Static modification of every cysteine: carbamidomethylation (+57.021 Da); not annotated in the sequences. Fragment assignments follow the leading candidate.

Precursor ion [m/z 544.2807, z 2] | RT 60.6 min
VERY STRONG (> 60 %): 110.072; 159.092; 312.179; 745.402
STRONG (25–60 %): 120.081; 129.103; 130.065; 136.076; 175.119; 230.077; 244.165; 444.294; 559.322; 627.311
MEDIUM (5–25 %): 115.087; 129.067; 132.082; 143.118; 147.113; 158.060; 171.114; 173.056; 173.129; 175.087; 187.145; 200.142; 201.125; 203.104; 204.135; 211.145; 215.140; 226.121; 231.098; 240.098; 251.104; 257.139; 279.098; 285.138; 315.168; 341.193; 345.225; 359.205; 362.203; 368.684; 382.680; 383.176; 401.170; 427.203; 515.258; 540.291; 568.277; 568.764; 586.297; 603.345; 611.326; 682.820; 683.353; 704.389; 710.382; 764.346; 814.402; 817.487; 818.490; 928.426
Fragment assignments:
159.092	imm W
173.056	b2
175.119	y1
230.077	b3
345.225	y3
444.294	y4
559.322	y5
745.402	y6
Best match: DGGLWDVAVR [0.99]
Modified residues: none; Intensity explained: 25%; Taxon: Danio rerio; Observed mass: 1086.547 Da; Order not fixed by the main ion series: D1-G2, A8-V9

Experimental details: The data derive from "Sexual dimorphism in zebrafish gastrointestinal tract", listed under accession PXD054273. Taxonomy: Danio rerio. Cleaved with trypsin. Acquired on Q Exactive HF with HCD.